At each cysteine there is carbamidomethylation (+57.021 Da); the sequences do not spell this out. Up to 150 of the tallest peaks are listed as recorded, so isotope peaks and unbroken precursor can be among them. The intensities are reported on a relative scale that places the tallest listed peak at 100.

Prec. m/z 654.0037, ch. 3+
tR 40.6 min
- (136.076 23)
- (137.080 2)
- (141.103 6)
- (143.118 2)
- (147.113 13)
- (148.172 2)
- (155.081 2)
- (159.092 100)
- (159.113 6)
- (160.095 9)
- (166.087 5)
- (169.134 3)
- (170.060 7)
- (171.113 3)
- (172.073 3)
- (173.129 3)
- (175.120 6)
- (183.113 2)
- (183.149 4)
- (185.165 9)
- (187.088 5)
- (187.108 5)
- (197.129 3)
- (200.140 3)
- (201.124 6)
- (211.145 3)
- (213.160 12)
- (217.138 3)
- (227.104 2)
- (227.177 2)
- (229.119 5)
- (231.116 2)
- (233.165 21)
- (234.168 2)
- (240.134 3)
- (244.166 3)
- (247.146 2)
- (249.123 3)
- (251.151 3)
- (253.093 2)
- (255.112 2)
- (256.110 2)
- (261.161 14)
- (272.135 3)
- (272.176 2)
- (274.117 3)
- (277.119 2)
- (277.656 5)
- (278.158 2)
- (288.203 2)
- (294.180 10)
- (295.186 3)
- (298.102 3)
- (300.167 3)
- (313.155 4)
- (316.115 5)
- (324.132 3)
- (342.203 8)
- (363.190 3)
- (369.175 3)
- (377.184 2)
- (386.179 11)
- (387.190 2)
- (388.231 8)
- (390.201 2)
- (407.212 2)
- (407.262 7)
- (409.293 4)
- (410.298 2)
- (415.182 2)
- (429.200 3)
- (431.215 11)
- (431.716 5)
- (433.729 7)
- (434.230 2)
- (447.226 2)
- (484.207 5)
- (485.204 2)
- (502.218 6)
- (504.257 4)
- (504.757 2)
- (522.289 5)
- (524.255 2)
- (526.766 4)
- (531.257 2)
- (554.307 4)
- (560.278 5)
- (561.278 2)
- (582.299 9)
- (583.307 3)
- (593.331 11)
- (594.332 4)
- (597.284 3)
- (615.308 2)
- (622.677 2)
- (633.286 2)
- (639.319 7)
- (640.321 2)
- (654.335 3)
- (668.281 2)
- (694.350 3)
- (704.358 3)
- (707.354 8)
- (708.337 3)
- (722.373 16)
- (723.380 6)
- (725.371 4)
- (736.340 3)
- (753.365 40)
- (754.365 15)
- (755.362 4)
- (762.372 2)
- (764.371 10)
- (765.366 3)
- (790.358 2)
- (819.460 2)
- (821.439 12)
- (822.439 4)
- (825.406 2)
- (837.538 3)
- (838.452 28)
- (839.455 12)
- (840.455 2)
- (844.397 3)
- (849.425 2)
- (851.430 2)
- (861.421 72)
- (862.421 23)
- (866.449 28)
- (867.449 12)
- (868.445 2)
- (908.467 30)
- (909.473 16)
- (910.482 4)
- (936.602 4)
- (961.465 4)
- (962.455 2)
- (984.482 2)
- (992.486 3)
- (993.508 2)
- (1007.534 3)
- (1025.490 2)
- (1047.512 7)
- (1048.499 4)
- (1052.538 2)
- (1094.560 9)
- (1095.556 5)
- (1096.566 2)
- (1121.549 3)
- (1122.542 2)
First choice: DRNPVGNLWSVEADLFK
How sure: confident, 99%
Other possibilities: none in contention
Mods: none | Theoretical neutral mass: 1958.9850 Da | Precursor error: +2.2 ppm | Share of listed intensity explained: 59% | Backbone bonds with an ion: 14 of 16 | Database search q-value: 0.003 | Protein match: Tyrosinase copper-binding domain-containing protein (M513_03173, A0A085N949) | Taxon: Trichuris suis | Peptide ends: one end was not made by the enzyme
Marked peaks: 147.113 y1+ | 294.180 y2+ | 407.262 y3+ | 522.289 y4+ | 593.331 y5+ | 722.373 y6+ | 821.439 y7+ | 908.467 y8+ | 1094.560 y9+ | 272.135 b2+ | 386.179 b3+ | 582.299 b5+ | 639.319 b6+ | 753.365 b7+ | 377.184 b7++ | 866.449 b8+ | 433.729 b8++ | 1052.538 b9+ | 526.766 b9++ | 704.358 y6-H2O+ | 255.112 b2-NH3+ | 736.340 b7-NH3+ | 849.425 b8-NH3+ | 1121.549 b10-H2O+ | 825.406 b15-NH3++ | 554.307 a5+ | 725.371 a7+ | 838.452 a8+ | 159.113 int(SV-CO) | 169.134 int(PV-CO) | 172.073 int(GN) | 187.108 int(SV) | 197.129 int(PV) | 201.124 int(VE-CO) | 229.119 int(VE) | 233.165 int(LF-CO) | 256.110 int(WS-H2O) | 261.161 int(LF) | 274.117 int(WS) | 298.102 int(EAD-H2O) | 316.115 int(EAD) | 387.190 int(SVEA) | 415.182 int(VEAD) | 429.200 int(EADL) | 447.226 int(ADLF) | 159.092 imm(W) | 160.095 imm(W) M+1 | 234.168 int(LF-CO) M+1 | 295.186 y2+ M+1 | 434.230 b8++ M+1 | 583.307 b5+ M+1 | 594.332 y5+ M+1 | 640.321 b6+ M+1 | 723.380 y6+ M+1 | 754.365 b7+ M+1 | 755.362 b7+ M+2 | 822.439 y7+ M+1 | 839.455 a8+ M+1 | 840.455 a8+ M+2 | 867.449 b8+ M+1 | 868.445 b8+ M+2 | 909.473 y8+ M+1 | 910.482 y8+ M+2 | 1095.556 y9+ M+1 | 1096.566 y9+ M+2 | 1122.542 b10-H2O+ M+1

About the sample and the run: Species: Trichuris suis. The digestion used trypsin. The spectra were recorded on Q Exactive.